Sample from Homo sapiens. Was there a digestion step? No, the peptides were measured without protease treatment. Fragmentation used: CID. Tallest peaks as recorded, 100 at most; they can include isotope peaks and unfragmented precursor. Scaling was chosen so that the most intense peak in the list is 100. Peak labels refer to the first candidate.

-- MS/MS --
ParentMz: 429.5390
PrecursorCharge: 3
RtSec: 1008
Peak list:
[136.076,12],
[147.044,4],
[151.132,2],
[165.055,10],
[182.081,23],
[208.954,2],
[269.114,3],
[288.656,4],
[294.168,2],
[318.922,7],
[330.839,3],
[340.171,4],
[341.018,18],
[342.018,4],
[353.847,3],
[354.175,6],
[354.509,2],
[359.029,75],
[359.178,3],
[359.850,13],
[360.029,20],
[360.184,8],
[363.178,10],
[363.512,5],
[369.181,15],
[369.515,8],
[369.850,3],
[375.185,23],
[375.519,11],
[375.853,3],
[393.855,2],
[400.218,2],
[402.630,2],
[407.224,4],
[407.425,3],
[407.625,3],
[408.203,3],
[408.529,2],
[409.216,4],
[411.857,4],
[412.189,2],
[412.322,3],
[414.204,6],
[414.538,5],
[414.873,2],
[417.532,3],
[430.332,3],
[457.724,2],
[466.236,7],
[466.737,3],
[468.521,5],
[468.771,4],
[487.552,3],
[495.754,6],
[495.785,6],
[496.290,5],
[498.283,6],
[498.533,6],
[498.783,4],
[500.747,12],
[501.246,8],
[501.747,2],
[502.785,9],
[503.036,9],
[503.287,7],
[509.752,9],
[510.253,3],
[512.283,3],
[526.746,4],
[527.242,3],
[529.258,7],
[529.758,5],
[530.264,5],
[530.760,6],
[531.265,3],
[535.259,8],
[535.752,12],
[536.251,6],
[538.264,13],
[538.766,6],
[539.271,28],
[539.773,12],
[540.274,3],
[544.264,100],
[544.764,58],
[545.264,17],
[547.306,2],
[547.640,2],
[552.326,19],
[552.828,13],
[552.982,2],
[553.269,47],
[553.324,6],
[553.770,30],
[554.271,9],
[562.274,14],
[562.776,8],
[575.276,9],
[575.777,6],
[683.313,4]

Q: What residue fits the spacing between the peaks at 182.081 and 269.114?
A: Delta = 87.033; match: serine (S) (residue mass 87.032).

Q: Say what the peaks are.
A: 182.08 -> y1 +Y | 269.11 -> y2 +S | 683.31 -> y6 | 575.28 -> y9^2 +RFY | 294.17 -> b2 +HR | 409.22 -> b6^2 | 466.24 -> b7^2 +N | 509.75 -> b8^2 +S | 553.27 -> b9^2 +S | 457.72 -> b7-NH3^2 | 500.75 -> b8-H2O^2 | 544.26 -> b9-H2O^2 | 136.08 -> immonium Y | 466.74 -> b7^2 iso1 | 501.25 -> b8-H2O^2 iso1 | 501.75 -> b8-H2O^2 iso2 | 510.25 -> b8^2 iso1 | 544.76 -> b9-H2O^2 iso1 | 545.26 -> b9-H2O^2 iso2 | 553.77 -> b9^2 iso1 | 554.27 -> b9^2 iso2 | 575.78 -> y9^2 iso1

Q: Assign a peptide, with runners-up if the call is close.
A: HRFYGRNSSY - firm, 99%